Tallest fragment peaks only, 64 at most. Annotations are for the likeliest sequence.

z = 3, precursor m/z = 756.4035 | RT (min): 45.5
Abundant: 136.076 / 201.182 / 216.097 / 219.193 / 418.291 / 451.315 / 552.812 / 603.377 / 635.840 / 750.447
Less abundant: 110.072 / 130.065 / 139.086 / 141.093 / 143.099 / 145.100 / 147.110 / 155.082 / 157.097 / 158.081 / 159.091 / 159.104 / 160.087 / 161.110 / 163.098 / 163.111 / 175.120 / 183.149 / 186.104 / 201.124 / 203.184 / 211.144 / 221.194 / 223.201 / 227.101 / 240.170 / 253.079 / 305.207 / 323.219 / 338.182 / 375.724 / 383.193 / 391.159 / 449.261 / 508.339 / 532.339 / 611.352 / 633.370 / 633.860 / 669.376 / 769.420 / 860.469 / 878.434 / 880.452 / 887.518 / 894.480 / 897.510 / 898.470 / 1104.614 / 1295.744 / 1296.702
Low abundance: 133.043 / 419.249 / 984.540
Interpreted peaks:
- immonium C(cam), 133.043
- b1, 419.249
- y1, 451.315
- b2, 532.339
- b3, 603.377
- y2, 611.352
- b4, 750.447
- y4, 769.420
- y5-H2O, 880.452
- b5, 897.510
- y5, 898.470
- b6, 984.540
Call: [+304.2054]-NLAFFSTNAVEGTC[+57.0215]K[+304.2054], probability 99%
PTMs: an iTRAQ 8-plex tag on the N-terminus, carbamidomethylation on C14 and an iTRAQ 8-plex tag on K15
Molecular formula: C86[13C]14H159N25[15N]2O30S
Monoisotopic mass: 2266.1877 Da
Precursor mass error: +0.4 ppm
Backbone bonds with an ion: 10 of 14
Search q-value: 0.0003
Residues whose order the peaks leave open: T7-V10, G12-T13

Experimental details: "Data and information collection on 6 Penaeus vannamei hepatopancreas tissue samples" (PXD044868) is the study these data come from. The biological source of the sample is Penaeus vannamei. Recorded for this sample: material: hepatopancreas; treatment: white spot syndrome virus infection; time: 12 h post infection. Digestion: trypsin. These spectra were measured on Q Exactive HF.